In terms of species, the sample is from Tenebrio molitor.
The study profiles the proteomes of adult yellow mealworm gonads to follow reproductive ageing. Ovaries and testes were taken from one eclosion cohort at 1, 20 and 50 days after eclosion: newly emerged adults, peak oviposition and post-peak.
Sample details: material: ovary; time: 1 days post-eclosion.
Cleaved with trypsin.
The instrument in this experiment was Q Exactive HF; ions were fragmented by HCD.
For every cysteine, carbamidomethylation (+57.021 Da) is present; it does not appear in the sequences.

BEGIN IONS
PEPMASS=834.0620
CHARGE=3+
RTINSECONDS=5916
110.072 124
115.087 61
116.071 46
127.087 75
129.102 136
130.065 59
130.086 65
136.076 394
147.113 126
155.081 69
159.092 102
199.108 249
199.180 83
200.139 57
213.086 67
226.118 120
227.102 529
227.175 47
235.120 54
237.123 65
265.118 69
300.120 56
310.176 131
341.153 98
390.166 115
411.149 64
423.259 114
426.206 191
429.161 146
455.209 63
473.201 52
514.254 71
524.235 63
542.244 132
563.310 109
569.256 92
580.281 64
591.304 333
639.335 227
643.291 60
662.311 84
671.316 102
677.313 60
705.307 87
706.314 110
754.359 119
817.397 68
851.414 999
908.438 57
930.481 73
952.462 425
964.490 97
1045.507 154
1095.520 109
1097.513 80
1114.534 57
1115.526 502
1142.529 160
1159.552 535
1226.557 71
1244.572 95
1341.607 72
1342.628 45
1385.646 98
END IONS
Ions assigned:
- y1+, 147.113
- y2+, 310.176
- y3+, 423.259
- y5+, 639.335
- y6+, 754.359
- y7+, 851.414
- y7++, 426.206
- y8+, 952.462
- y9+, 1115.526
- y10+, 1244.572
- y11+, 1341.607
- y11++, 671.316
- b2+, 155.081
- b5+, 591.304
- b7+, 817.397
- b8+, 930.481
- b9+, 1045.507
- b10+, 1159.552
- b10++, 580.281
- b12+, 1385.646
- y1-H2O+, 129.102
- y1-NH3+, 130.086
- y9-H2O+, 1097.513
- y10-H2O+, 1226.557
- y11-H2O++, 662.311
- b9-H2O++, 514.254
- b10-NH3+, 1142.529
- a2+, 127.087
- a5+, 563.310
- int TP, 199.108
- int PD, 213.086
- int PE, 227.102
- int HP, 235.120
- int YT-CO, 237.123
- int YT, 265.118
- int PDS, 300.120
- int PEY, 390.166
- int PDSE, 429.161
- int PDSEL, 542.244
- int PEIDN, 569.256
- int PDSELY, 705.307
- H immonium, 110.072
- Y immonium, 136.076
- W immonium, 159.092
Peptide call: GPWIHPEIDNPEYTPDSELYK
Confidence in the match: almost certain
Runners-up: -
Mods: none
Formula: C115H162N26O37
Calculated mass: 2499.1594 Da
Error: +1.9 ppm
Explained intensity: 84%
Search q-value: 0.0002
Species: Tenebrio molitor
Precursor neutral mass: 2499.164 Da
Residues whose order the peaks leave open: G1-P2, W3-H5, P6-E7, S17-E18